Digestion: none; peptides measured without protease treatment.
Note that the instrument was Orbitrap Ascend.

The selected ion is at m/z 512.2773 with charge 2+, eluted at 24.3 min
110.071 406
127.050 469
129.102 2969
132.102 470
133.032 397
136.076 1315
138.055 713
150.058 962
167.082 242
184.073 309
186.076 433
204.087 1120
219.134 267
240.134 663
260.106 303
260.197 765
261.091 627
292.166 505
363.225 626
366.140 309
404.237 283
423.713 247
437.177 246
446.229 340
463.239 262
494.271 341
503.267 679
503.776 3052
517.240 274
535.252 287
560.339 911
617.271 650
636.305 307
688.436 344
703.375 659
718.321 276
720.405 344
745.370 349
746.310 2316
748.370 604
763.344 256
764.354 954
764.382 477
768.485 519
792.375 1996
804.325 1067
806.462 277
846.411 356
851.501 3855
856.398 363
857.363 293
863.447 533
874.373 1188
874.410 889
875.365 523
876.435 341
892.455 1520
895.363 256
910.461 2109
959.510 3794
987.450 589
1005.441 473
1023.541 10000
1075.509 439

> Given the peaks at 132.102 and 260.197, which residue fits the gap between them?
Peak-to-peak difference 128.095; matches lysine (K), residue mass 128.095.

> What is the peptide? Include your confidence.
{"GDYKATQKI": 0.99}

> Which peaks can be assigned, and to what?
132.102 = y1, 260.197 = y2, 560.339 = y5, 688.436 = y6, 851.501 = y7, 535.252 = b5, 636.305 = b6, 764.354 = b7, 892.455 = b8, 517.240 = b5-H2O, 503.267 = p-H2O(2+), 1023.541 = p, 136.076 = imm Y
Probably co-isolated: MEREAEQM/2 at m/z 512.22, with 150.058 = y1, 261.091 = b2, 617.271 = b5, 746.310 = b6, 763.344 = y6, 874.373 = b7